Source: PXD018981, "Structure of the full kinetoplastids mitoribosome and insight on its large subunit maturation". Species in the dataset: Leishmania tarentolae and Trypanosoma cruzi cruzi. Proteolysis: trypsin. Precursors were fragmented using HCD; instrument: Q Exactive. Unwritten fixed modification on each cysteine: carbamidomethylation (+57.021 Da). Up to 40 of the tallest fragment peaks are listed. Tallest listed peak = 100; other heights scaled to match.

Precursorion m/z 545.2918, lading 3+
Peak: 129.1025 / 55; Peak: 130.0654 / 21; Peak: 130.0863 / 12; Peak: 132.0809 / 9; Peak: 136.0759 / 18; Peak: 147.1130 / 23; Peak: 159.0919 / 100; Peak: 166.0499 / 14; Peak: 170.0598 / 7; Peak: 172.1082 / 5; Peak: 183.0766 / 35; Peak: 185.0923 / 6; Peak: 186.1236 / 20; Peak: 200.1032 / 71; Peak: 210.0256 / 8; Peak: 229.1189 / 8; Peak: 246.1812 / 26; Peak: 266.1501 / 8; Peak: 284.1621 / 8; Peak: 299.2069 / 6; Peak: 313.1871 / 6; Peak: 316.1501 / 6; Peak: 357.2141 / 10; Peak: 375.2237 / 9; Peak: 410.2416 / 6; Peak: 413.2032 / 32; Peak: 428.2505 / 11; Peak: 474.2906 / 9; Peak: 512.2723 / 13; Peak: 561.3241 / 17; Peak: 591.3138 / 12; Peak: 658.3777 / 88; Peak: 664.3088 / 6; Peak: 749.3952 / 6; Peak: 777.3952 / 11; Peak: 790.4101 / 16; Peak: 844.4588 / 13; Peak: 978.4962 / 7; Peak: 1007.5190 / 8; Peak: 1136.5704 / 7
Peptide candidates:
1) AQLGKEYWPSVEVK - very strong, 99%
PTMs: none
Formula: C76H116N18O22
Theoretical neutral mass: 1632.8512 Da
Error: +1.5 ppm
Matched intensity: 86%
Backbone bonds with an ion: 11 of 13
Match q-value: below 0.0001
Source protein: Uncharacterized protein (LtaPh_2706400, A0A640KK59)
Protein's organism: Leishmania tarentolae
Order not fixed by the main ion series: A1-Q2, G4-K5
What each peak is:
- y1, 147.1130
- y2, 246.1812
- y3, 375.2237
- y4, 474.2906
- y5, 561.3241
- y6, 658.3777
- y7, 844.4588
- y8, 1007.5190
- y9, 1136.5704
- b2, 200.1032
- b3, 313.1871
- b7, 790.4101
- y1-18, 129.1025
- y1-17, 130.0863
- y3-18, 357.2141
- b2-17, 183.0766
- a2, 172.1082
- internal PS, 185.0923
- internal GK, 186.1236
- internal VE, 229.1189
- internal PSV-18, 266.1501
- internal PSV, 284.1621
- internal LGK, 299.2069
- internal SVE, 316.1501
- internal PSVE, 413.2032
- internal LGKE, 428.2505
- internal PSVEV, 512.2723
- Y immonium, 136.0759
- W immonium, 159.0919